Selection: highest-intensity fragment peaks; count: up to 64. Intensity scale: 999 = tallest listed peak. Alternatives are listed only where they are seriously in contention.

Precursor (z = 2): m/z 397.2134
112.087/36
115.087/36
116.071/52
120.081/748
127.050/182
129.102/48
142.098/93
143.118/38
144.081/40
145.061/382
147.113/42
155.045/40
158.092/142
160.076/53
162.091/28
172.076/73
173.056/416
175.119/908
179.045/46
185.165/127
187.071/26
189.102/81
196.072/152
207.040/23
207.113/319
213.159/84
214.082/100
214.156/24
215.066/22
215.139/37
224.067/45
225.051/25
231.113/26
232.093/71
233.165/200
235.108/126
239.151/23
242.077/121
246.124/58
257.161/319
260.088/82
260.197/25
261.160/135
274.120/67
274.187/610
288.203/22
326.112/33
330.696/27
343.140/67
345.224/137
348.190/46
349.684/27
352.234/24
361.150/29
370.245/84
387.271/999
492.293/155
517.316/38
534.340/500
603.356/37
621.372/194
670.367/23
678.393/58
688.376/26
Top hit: DGSFIVR
Confidence: 0.99
Also possible: none close
Modified residues: none
Mass error: -1.0 ppm
Measured neutral mass: 792.412 Da
Residues the ladder does not order: none
Peak assignments: 112.09 [immonium R-17] | 120.08 [immonium F] | 145.06 [a2] | 155.05 [b2-18] | 158.09 [y1-17] | 173.06 [b2] | 175.12 [y1] | 185.17 [int IV-28] | 207.11 [int SF-28] | 213.16 [int IV] | 232.09 [a3] | 233.17 [int FI-28] | 235.11 [int SF] | 242.08 [b3-18] | 257.16 [y2-17] | 260.09 [b3] | 261.16 [int FI] | 274.19 [y2] | 330.70 [y6-18^2] | 348.19 [int SFI] | 370.25 [y3-17] | 387.27 [y3] | 517.32 [y4-17] | 534.34 [y4] | 603.36 [y5-18] | 621.37 [y5] | 678.39 [y6]

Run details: Recorded for this sample: run type: standard. The peptide ions were fragmented by HCD. These are synthetic peptides, not a digest.